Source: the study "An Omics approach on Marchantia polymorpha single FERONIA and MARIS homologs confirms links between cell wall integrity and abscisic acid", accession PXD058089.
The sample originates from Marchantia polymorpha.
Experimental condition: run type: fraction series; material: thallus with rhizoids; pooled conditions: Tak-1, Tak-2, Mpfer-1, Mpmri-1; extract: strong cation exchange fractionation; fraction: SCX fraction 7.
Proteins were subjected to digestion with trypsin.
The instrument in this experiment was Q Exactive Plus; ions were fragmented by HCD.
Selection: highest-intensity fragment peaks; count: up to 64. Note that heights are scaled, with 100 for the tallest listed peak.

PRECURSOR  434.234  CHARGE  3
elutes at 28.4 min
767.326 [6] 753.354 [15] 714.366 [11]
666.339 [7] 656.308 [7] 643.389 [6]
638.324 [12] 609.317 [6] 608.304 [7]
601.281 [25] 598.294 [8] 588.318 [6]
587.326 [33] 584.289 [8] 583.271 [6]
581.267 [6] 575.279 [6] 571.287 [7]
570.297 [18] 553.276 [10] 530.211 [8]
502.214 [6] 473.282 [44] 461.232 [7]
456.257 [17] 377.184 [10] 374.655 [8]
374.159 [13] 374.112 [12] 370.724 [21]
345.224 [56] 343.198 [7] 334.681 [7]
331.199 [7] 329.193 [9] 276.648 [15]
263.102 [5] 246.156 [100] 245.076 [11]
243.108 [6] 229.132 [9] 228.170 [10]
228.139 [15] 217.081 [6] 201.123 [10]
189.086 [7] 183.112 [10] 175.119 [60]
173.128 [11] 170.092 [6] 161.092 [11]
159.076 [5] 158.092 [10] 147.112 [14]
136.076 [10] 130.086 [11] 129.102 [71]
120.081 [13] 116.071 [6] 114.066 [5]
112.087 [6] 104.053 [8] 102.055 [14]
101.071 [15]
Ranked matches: {"VKDEELNQVAR": "confident, 98%"}
PTMs: none
Molecular formula: C54H93N17O20
Explained intensity: 51%
Observed mass: 1299.680 Da
Fragment matches: 246.156: y2, 175.119: y1, 345.224: y3, 473.282: y4, 587.326: y5, 601.281: b5, 570.297: y5-NH3, 456.257: y4-NH3, 101.071: Imm-Q, 102.055: Imm-E, 245.076: int. DE, 714.366: b6, 158.092: y1-NH3, 228.170: b2, 229.132: y2-NH3, 343.198: b3, 502.214: int. KDEE, 583.271: b5-H2O, 243.108: int. NQ, 112.087: Imm-R-NH3, 217.081: int. DE-CO